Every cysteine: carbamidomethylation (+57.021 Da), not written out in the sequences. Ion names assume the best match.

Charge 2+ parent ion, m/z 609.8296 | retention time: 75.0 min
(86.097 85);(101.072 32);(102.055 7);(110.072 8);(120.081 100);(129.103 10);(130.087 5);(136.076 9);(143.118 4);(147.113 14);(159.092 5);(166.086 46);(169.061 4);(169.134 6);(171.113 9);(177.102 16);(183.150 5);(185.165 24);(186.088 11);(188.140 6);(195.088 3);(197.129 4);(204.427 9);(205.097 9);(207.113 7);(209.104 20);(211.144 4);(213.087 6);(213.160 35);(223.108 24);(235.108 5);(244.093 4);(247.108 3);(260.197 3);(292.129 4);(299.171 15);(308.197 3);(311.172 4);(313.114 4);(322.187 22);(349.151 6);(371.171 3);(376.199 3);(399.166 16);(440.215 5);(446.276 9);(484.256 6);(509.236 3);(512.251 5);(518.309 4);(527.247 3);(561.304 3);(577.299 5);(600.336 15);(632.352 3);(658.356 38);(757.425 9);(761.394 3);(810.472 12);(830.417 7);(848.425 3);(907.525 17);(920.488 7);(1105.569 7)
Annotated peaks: [(147.113, "y1 +K"), (260.197, "y2 +I"), (446.276, "y3 +W"), (757.425, "y6 +VPD"), (920.488, "y7 +Y"), (1105.569, "y9 +GQ"), (171.113, "b2 +IG"), (299.171, "b3 +Q"), (561.304, "b5 +YV"), (658.356, "b6 +P"), (129.103, "y1-H2O"), (130.087, "y1-NH3"), (143.118, "a2"), (349.151, "internal-GQY"), (399.166, "internal-PDW"), (512.251, "internal-PDWI"), (86.097, "immonium L/I"), (101.072, "immonium Q"), (136.076, "immonium Y"), (159.092, "immonium W")]
Proposed peptide: IGQYVPDWIK (99%)
Modifications: none
Molecular formula: C59H87N13O15
Precursor mass error: +0.2 ppm
Matched intensity: 37%
Bond coverage: 9 of 9
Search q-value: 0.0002
Neutral mass: 1217.645 Da
Residues whose order the peaks leave open: none

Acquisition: Protein cleavage by trypsin. Spectra from Q Exactive.